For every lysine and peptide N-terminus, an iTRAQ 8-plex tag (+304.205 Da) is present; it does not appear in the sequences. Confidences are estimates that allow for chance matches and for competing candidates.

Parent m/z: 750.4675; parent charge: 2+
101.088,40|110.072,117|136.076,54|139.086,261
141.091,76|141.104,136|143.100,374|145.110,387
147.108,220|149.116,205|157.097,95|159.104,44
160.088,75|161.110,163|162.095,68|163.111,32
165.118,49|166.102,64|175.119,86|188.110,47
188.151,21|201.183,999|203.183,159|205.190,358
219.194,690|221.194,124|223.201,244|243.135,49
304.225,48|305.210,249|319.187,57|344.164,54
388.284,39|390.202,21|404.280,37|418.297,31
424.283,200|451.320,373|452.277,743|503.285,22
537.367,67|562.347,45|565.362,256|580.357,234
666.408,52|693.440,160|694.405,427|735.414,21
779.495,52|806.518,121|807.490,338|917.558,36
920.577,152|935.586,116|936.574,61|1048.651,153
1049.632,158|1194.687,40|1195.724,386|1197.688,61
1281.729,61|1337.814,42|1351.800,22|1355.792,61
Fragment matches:
  305.210 intact tag
  424.283 a1+
  451.320 y1+
  452.277 b1+
  537.367 a2+
  562.347 y2-H2O+
  565.362 b2+
  580.357 y2+
  666.408 a3+
  693.440 y3+
  694.405 b3+
  779.495 a4+
  806.518 y4+
  807.490 b4+
  917.558 y5-H2O+
  920.577 b5+
  935.586 y5+
  1048.651 y6+
  1049.632 b6+
Peptide: FIELIEK 99%
Modified residues: only the fixed ones
Formula: C57[13C]14H118N14[15N]2O18
Calculated monoisotopic mass: 1498.9220 Da
Error: -1.1 ppm
Explained intensity: 38%
Species: Acanthochromis polyacanthus
Neutral mass: 1498.920 Da

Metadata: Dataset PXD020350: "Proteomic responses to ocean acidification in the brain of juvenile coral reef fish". The sample originates from Acanthochromis polyacanthus. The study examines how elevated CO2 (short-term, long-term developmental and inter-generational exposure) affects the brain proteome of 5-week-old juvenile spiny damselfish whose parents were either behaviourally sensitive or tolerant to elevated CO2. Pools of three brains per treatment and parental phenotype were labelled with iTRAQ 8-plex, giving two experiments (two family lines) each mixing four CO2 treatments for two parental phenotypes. Sample details: material: whole brain; time: juvenile, 5 weeks old; extract: protein, tryptic peptides, SCX fractionated; mixed channels: control and elevated CO2 (short-term, long-term, inter-generational) for sensitive and tolerant parental phenotypes. The proteins were cleaved with trypsin. Source instrument: Q Exactive HF.